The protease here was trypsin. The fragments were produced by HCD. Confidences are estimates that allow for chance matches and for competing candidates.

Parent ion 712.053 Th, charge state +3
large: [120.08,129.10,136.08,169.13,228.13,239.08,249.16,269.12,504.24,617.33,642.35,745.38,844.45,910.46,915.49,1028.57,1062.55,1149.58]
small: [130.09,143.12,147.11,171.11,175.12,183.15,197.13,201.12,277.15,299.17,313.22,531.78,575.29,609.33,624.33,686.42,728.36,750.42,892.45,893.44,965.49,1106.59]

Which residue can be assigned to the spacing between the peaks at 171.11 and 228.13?
That is a gap of 57.02, so it matches glycine (G) (residue mass 57.02).

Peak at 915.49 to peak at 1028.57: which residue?
The observed gap, 113.08, agrees with the residue mass of leucine or isoleucine (L/I), 113.08.

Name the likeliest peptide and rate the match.
LGGLTQ[Deamidated]APGNPVLAVQINQDK, 95%

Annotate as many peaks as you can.
y(1)-18 129.10
y(1)-17 130.09
a(2) 143.12
y(1) 147.11
PV-28 internal 169.13
b(2) 171.11
PV internal 197.13
b(3) 228.13
PGN internal 269.12
AVQ internal 299.17
y(4) 504.24
y(5) 617.33
b(7)-18 624.33
b(7) 642.35
y(6)-17 728.36
y(6) 745.38
y(7) 844.45
b(10)-18 892.45
b(10)-17 893.44
b(10) 910.46
y(8) 915.49
y(9) 1028.57
b(12) 1106.59